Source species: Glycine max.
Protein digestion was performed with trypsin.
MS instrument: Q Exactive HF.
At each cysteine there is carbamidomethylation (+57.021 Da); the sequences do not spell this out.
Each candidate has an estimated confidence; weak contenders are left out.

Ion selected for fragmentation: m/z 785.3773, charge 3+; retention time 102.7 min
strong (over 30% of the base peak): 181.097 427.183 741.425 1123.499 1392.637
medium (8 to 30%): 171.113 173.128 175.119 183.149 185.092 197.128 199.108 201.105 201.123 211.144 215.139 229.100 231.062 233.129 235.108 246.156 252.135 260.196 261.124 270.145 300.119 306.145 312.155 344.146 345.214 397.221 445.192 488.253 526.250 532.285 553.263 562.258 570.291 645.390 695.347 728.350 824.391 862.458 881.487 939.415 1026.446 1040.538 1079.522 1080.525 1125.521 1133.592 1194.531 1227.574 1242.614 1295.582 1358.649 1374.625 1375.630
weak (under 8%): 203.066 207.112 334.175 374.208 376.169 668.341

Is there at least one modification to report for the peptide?
No, none.

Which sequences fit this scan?
DDLTVYAALPTAPSDEYGNVSR (confidence 0.99)

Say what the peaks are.
y1 +R 175.119
y5 532.285
y6 +Y 695.347
y7 +E 824.391
y8 +D 939.415
y9 +S 1026.446
y10 +P 1123.499
y10^2 562.258
y11 +A 1194.531
y12 +T 1295.582
y13 +P 1392.637
b2 +DD 231.062
b3 +L 344.146
b4 +T 445.192
y13-H2O 1374.625
b4-H2O 427.183
b5-H2O 526.250
a2 203.066
int. PT-CO 171.113
int. TV-CO 173.128
int. PT-H2O 181.097
int. LP-CO 183.149
int. PS 185.092
int. LT-H2O 197.128
int. PT 199.108
int. TV 201.123
int. YA-CO 207.112
int. LP 211.144
int. LT 215.139
int. YA 235.108
int. PTA-H2O 252.135
int. PTA 270.145
int. PSD 300.119
int. YAA 306.145
int. VYA 334.175
y13-H2O 13C 1375.630

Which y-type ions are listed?
y1, y5, y6, y7, y8, y9, y10, y11, y12 and y13.

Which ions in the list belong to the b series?
b2, b3 and b4.